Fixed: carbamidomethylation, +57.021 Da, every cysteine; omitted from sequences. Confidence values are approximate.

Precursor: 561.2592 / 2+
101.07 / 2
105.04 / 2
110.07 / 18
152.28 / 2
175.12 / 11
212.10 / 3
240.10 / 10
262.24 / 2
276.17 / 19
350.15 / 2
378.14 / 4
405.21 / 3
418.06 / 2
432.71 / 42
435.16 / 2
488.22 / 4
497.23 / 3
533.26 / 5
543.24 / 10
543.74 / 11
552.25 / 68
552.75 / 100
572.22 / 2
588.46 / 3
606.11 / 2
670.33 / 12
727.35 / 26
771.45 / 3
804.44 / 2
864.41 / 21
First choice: QEHGHQETR
Posterior probability: 99%
Close rivals: n/a
Mods: none; Chemical formula: C44H68N18O17; Theoretical neutral mass: 1120.5010 Da; Matched intensity: 89%; Neutral mass: 1120.504 Da; Order taken from the database: none
Ions assigned: 101.07 = a1; 110.07 = H immonium; 175.12 = y1; 240.10 = b2-H2O; 276.17 = y2; 350.15 = b6-H2O^2; 378.14 = b3-NH3; 405.21 = y3; 432.71 = y7^2; 435.16 = b4-NH3; 488.22 = y8-H2O^2; 497.23 = y8^2; 533.26 = y4; 552.25 = parent-H2O^2; 552.75 = parent-NH3^2; 572.22 = b5-NH3; 670.33 = y5; 727.35 = y6; 864.41 = y7

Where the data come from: The sample material stems from Homo sapiens. Experimental condition: material: cell line; strain: IGROV1CP. The peptides come from proteins digested with trypsin. Fragmentation was done with HCD.